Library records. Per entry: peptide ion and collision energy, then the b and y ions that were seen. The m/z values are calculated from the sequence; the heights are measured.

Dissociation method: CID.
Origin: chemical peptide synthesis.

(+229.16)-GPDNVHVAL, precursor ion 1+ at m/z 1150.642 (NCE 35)
439.266	1	y4
499.271	46	b3
613.314	17	b4
652.378	4	y6
712.383	25	b5
849.442	54	b6
864.457	10	y8
948.510	100	b7
1019.547	51	b8

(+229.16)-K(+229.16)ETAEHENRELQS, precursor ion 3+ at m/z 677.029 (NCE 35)
358.739	4	b2²⁺
409.263	2	b3²⁺
444.781	4	b4²⁺
509.303	14	b5²⁺
571.265	2	y9²⁺
577.832	11	b6²⁺
587.428	2	b1
606.784	2	y10²⁺
632.336	15	y5
642.353	100	b7²⁺
657.308	12	y11²⁺
699.375	3	b8²⁺
716.471	1	b2
746.379	7	y6
777.425	2	b9²⁺
841.947	4	b10²⁺
875.422	4	y7
888.555	1	b4
898.489	6	b11²⁺
962.518	3	b12²⁺
1012.481	5	y8
1017.598	3	b5
1141.523	1	y9
1313.608	1	y11

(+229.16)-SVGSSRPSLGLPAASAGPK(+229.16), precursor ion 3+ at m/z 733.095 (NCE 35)
265.679	1	y3²⁺
301.197	3	y4²⁺
317.202	14	b1
344.713	1	y5²⁺
376.276	31	y1
380.232	3	y6²⁺
402.232	17	b6²⁺
415.750	1	y7²⁺
416.271	12	b2
450.759	4	b7²⁺
464.277	19	y8²⁺
473.328	67	y2
494.275	5	b8²⁺
520.819	3	y9²⁺
530.350	100	y3
549.329	4	y10²⁺
550.817	5	b9²⁺
560.324	6	b4
579.327	33	b10²⁺
601.387	51	y4
605.871	3	y11²⁺
635.869	62	b11²⁺
647.356	9	b5
649.388	6	y12²⁺
684.396	23	b12²⁺
688.419	71	y5
697.914	59	y13²⁺
719.914	64	b13²⁺
755.433	86	b14²⁺
759.456	38	y6
775.964	5	y14²⁺
798.949	60	b15²⁺
803.457	12	b6
819.480	13	y15²⁺
830.493	19	y7
834.468	91	b16²⁺
862.978	95	b17²⁺
891.507	56	y17²⁺
900.510	3	b7
911.505	5	b18²⁺
927.546	79	y8
941.041	46	y18²⁺
987.542	3	b8
1040.630	4	y9
1097.652	8	y10
1100.626	4	b9
1157.648	4	b10
1210.736	3	y11
1270.732	40	b11
1394.820	13	y13
1438.822	4	b13
1509.859	5	b14
1596.891	1	b15
1667.928	4	b16
1724.986	4	y16

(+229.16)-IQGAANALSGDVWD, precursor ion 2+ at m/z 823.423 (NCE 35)
320.124	27	y2
343.254	27	b1
419.193	13	y3
471.313	13	b2
528.334	13	b3
591.241	20	y5
599.371	20	b4
670.409	27	b5
678.273	60	y6
784.451	53	b6
791.357	87	y7
855.489	40	b7
862.394	13	y8
968.573	100	b8
976.437	13	y9
1047.474	7	y10
1055.605	27	b9
1112.626	13	b10
1118.511	7	y11
1175.533	7	y12
1227.653	27	b11
1303.591	13	y13
1326.721	87	b12

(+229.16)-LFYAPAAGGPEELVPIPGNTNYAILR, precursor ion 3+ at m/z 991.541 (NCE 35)
343.254	1	b1
472.324	1	y4
482.764	1	y8²⁺
490.323	2	b2
559.801	38	y10²⁺
635.388	2	y5
653.386	5	b3
664.870	36	y12²⁺
714.404	6	y13²⁺
724.423	20	b4
749.430	2	y6
770.946	1	y14²⁺
835.467	2	y15²⁺
850.478	2	y7
892.513	10	b6
899.989	2	y16²⁺
948.515	5	y17²⁺
963.550	26	b7
964.521	10	y8
977.026	5	y18²⁺
1020.572	9	b8
1021.543	6	y9
1041.055	2	y20²⁺
1076.573	2	y21²⁺
1077.593	15	b9
1118.595	56	y10
1125.100	1	y22²⁺
1160.618	1	y23²⁺
1174.646	1	b10
1231.679	2	y11
1242.150	5	y24²⁺
1303.688	1	b11
1315.684	1	y25²⁺
1328.732	100	y12
1427.801	4	y13
1432.731	2	b12
1540.885	1	y14
1545.815	2	b13
1644.883	20	b14
1855.020	7	b16

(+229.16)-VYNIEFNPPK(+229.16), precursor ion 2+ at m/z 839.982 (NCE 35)
329.239	12	b1
376.276	44	y1
416.250	1	y5²⁺
473.328	20	y2
492.302	9	b2
570.381	96	y3
606.345	24	b3
675.866	2	y9²⁺
684.424	23	y4
719.429	24	b4
848.472	25	b5
960.535	20	y6
995.540	27	b6
1073.619	7	y7
1109.583	100	b7
1187.662	8	y8
1206.636	5	b8
1350.725	14	y9

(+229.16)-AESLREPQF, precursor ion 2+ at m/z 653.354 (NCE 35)
294.145	7	y2
301.207	24	b1
391.198	38	y3
393.737	72	b5²⁺
430.250	52	b2
458.258	100	b6²⁺
506.785	14	b7²⁺
517.282	31	b3
520.240	3	y4
570.814	86	b8²⁺
630.366	55	b4
676.341	10	y5
786.467	21	b5
789.425	14	y6
876.457	69	y7
915.510	28	b6
1005.500	38	y8